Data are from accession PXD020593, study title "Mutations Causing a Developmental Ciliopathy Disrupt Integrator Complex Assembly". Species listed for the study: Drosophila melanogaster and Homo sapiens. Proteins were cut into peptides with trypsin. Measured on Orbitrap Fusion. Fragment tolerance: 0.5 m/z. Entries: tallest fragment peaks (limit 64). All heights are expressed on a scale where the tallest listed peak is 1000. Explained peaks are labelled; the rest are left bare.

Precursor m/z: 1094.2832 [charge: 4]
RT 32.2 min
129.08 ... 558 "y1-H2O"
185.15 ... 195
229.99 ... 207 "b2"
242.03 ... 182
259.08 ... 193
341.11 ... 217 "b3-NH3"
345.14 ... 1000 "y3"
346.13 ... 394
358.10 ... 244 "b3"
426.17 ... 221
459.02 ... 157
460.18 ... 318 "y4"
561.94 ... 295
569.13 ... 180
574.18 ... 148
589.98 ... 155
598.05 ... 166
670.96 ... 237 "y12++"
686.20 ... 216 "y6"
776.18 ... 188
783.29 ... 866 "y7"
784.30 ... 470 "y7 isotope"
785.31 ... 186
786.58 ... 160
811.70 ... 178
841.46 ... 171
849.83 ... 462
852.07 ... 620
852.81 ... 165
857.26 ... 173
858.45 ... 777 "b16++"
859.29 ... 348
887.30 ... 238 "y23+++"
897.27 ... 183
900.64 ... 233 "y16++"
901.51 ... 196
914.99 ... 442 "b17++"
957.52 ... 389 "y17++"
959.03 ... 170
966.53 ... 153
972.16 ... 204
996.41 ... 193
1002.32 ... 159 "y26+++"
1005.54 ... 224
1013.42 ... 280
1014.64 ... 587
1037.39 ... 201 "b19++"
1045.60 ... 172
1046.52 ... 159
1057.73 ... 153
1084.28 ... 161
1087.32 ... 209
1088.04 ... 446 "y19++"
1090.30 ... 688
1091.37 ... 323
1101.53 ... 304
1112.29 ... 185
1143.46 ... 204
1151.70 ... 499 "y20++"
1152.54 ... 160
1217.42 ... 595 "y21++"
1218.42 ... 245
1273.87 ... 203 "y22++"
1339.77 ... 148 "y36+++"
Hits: {"NDKPGPNSQTTMVSEEIIMQFLNSKEDEKANDPLLDPTK": "90%"}
Precursor mass error: -0.1 ppm; Bond coverage: 15 of 38; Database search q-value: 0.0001; Taxon: Drosophila melanogaster; Neutral mass: 4373.104 Da; Order taken from the database: N1-D2, P4-V13, S14-E16, F21-L22, S24-D27, E28-D32, P37-K39